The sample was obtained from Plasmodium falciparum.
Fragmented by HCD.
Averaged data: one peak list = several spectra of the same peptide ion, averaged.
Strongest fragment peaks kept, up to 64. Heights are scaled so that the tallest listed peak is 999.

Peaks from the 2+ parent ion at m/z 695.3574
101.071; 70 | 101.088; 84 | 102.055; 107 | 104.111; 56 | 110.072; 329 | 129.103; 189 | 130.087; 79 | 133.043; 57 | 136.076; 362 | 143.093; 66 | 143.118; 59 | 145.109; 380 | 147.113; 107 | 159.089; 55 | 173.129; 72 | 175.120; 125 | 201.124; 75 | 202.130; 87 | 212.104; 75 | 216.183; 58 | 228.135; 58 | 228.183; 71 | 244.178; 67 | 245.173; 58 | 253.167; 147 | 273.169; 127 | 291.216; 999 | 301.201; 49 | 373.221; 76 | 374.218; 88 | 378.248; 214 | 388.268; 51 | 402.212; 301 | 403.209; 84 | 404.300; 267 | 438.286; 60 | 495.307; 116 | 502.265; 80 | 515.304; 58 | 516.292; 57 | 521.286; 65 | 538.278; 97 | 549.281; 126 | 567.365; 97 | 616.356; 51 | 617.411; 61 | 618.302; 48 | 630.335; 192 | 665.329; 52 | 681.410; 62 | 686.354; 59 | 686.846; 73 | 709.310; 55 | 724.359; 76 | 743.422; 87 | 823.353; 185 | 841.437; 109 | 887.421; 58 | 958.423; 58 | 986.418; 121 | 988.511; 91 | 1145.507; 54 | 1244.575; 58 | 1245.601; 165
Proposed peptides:
- [iTRAQ4plex]-GAEFC[Carbamidomethyl]NYIK[iTRAQ4plex] [very high]
PTMs: an iTRAQ 4-plex tag on the N-terminus, carbamidomethylation on C5 and an iTRAQ 4-plex tag on K9; Calculated monoisotopic mass: 1388.7002 Da; Bond coverage: 8 of 8; Order not fixed by the main ion series: none
Matched peaks:
E immonium 102.055
C(cam) immonium 133.043
Y immonium 136.076
intact tag 145.109
b(1)+ 202.130
a(2)+ 245.173
b(2)+ 273.169
y(1)+ 291.216
a(3)+ 374.218
b(3)+ 402.212
b(3)+ isotope 403.209
y(2)+ 404.300
a(4)+ 521.286
b(4)+ 549.281
y(3)+ 567.365
y(4)+ 681.410
parent-H2O++ 686.354
parent-NH3++ 686.846
b(5)+ 709.310
b(6)+ 823.353
y(5)+ 841.437
a(7)+ 958.423
b(7)+ 986.418
y(6)+ 988.511